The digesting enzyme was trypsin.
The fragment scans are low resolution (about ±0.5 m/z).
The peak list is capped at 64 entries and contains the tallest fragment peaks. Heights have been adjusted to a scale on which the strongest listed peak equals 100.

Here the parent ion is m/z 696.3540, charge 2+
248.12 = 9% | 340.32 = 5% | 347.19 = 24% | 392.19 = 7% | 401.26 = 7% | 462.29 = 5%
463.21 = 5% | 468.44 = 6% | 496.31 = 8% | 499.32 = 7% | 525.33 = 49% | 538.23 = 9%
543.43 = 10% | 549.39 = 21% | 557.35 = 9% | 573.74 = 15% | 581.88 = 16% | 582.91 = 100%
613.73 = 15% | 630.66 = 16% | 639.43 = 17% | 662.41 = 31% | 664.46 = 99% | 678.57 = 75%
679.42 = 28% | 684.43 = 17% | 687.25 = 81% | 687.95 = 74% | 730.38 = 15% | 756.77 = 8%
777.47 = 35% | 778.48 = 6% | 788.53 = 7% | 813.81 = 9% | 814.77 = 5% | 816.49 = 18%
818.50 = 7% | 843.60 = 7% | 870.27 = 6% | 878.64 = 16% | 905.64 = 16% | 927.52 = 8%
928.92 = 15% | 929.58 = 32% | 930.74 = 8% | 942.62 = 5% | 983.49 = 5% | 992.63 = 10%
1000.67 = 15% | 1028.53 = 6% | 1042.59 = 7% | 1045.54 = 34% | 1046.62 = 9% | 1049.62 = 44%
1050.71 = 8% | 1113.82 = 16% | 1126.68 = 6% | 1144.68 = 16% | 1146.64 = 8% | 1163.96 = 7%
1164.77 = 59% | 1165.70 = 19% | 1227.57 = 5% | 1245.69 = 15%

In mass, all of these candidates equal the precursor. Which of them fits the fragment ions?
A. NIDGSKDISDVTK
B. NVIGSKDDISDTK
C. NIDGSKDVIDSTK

A, which is NIDGSKDISDVTK. Number of matched b and y ions: 20 for A, 6 for B and 15 for C.

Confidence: 99%
Interpreted peaks:
* 248.12 = y2
* 347.19 = y3
* 462.29 = y4
* 525.33 = y10++
* 549.39 = y5
* 582.91 = y11++
* 639.43 = y12++
* 662.41 = y6
* 687.25 = p-H2O++
* 730.38 = b7
* 777.47 = y7
* 778.48 = y7 iso1
* 843.60 = b8
* 905.64 = y8
* 992.63 = y9
* 1028.53 = b10-NH3
* 1045.54 = b10
* 1046.62 = b10 iso1
* 1049.62 = y10
* 1050.71 = y10 iso1
* 1126.68 = b11-H2O
* 1144.68 = b11
* 1146.64 = y11-H2O
* 1164.77 = y11
* 1165.70 = y11 iso1
* 1227.57 = b12-H2O
* 1245.69 = b12